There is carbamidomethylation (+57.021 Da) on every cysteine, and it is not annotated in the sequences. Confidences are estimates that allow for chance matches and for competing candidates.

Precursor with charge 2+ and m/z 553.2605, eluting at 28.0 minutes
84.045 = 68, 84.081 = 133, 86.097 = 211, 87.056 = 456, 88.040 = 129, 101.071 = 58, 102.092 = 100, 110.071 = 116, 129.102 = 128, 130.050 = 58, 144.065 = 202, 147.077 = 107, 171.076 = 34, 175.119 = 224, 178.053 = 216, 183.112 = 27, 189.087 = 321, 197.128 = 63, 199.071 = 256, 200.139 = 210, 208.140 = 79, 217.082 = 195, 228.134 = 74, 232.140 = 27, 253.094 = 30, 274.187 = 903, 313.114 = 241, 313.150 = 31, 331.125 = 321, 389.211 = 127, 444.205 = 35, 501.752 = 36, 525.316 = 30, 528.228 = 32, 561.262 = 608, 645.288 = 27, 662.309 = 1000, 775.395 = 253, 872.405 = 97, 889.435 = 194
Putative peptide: DTNLTGDDVR
Confidence: firm
Alternatives: none
Modifications: none | Formula: C43H72N14O20 | Calculated monoisotopic mass: 1104.5047 Da | Share of listed intensity explained: 79% | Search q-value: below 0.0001 | Protein match: DNA gyrase subunit B (gyrB, A0A9R0U4A8) | Species: Amycolatopsis mediterranei | Measured neutral mass: 1104.506 Da | Stretches of unproven order: D1-T2, G6-D7
Peak annotations:
- 662.309: y6
- 274.187: y2
- 561.262: y5
- 87.056: N immonium
- 331.125: b3
- 189.087: a2
- 199.071: b2-H2O
- 775.395: y7
- 313.114: b3-H2O
- 175.119: y1
- 86.097: L/I immonium
- 200.139: NL-CO internal
- 217.082: b2
- 889.435: y8
- 88.040: a1
- 389.211: y3
- 872.405: y8-NH3
- 228.134: NL internal
- 444.205: b4
- 528.228: b5-NH3
- 645.288: y6-NH3

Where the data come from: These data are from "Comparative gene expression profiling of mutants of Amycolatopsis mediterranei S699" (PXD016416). Sample organism: Amycolatopsis mediterranei S699. The sample: material: cells. The digestion used trypsin. MS used: Q Exactive.